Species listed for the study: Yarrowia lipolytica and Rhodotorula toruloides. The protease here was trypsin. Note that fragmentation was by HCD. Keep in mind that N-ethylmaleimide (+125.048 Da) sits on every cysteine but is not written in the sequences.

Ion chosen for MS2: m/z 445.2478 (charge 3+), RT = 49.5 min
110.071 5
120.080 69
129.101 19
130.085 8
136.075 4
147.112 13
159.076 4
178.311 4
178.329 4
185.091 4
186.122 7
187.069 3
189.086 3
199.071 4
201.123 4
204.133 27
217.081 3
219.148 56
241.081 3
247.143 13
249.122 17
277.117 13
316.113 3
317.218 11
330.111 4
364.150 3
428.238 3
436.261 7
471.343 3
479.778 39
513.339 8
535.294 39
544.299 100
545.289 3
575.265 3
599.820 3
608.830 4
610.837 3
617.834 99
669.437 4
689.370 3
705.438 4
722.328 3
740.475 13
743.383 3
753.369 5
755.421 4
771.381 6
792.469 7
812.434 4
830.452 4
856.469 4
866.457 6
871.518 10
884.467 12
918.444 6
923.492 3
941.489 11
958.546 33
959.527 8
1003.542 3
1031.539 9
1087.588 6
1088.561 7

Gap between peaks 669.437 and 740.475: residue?
The peaks are 71.038 apart, matching alanine (A) with residue mass 71.037.

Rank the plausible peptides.
VFESMARPVLGK
Confidence: 0.99

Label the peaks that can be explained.
544.299 is y(10)^2; 617.834 is y(11)^2; 120.080 is Imm-F; 219.148 is a(2); 535.294 is y(10)-18^2; 479.778 is y(9)^2; 958.546 is y(9); 204.133 is y(2); 129.101 is y(1)-18; 249.122 is FE-28 internal; 740.475 is y(7); 277.117 is FE internal; 147.112 is y(1); 247.143 is b(2); 317.218 is y(3); 871.518 is y(8); 130.085 is y(1)-17; 513.339 is y(5); 436.261 is y(8)^2; 186.122 is y(2)-18; 918.444 is b(8); 1087.588 is y(10); 669.437 is y(6); 199.071 is ES-18 internal; 608.830 is y(11)-18^2; 364.150 is FES internal; 217.081 is ES internal; 189.086 is ES-28 internal

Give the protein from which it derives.
RHTO0S13e02300g1_1 (RHTO0S_13e02300g, A0A061BIL2, Rhodotorula toruloides), residues 401 to 412; it is shared, with other genes numbering 2.